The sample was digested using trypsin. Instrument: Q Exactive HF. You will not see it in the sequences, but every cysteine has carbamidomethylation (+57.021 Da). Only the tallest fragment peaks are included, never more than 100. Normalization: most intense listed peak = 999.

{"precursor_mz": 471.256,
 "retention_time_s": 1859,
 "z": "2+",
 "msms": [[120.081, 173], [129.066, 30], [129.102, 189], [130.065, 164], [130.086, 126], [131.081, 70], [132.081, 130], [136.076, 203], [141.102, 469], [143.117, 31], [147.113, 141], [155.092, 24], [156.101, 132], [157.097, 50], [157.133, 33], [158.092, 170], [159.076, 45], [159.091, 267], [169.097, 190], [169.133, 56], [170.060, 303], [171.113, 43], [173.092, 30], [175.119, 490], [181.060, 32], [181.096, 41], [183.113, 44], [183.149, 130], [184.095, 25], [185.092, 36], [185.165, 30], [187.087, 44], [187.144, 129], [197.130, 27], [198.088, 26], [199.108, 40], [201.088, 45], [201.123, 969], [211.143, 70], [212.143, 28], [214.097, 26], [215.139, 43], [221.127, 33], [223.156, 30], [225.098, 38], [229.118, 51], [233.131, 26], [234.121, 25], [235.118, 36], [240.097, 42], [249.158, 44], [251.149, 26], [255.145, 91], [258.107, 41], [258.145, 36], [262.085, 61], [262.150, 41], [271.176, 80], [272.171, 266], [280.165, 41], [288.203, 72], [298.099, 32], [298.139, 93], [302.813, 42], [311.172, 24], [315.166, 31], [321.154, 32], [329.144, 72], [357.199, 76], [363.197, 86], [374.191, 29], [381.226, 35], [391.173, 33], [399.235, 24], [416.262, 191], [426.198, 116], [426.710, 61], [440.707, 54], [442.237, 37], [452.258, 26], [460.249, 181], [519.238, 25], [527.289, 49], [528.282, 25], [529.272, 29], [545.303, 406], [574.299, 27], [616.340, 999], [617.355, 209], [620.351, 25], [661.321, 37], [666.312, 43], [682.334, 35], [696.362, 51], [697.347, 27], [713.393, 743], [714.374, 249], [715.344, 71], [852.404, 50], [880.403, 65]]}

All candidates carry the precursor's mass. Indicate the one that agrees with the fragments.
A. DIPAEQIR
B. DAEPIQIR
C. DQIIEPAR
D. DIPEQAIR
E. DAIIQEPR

A, DIPAEQIR. Matched ions (b and y): 8 for A, 3 for B, 2 for C, 6 for D and 3 for E.

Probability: 99%
Interpreted peaks: 141.102 -> int. PA-CO; 158.092 -> y1-NH3+; 169.097 -> int. PA; 173.092 -> int. AE-CO; 175.119 -> y1+; 183.149 -> int. IP-CO; 201.088 -> int. AE; 201.123 -> a2+; 211.143 -> int. IP; 229.118 -> b2+; 240.097 -> int. EQ-H2O; 258.107 -> int. EQ; 271.176 -> y2-NH3+; 288.203 -> y2+; 298.139 -> int. PAE; 329.144 -> int. AEQ; 357.199 -> y6++; 399.235 -> y3-NH3+; 416.262 -> y3+; 426.198 -> int. PAEQ; 527.289 -> y4-H2O+; 528.282 -> y4-NH3+; 545.303 -> y4+; 616.340 -> y5+; 696.362 -> y6-NH3+; 713.393 -> y6+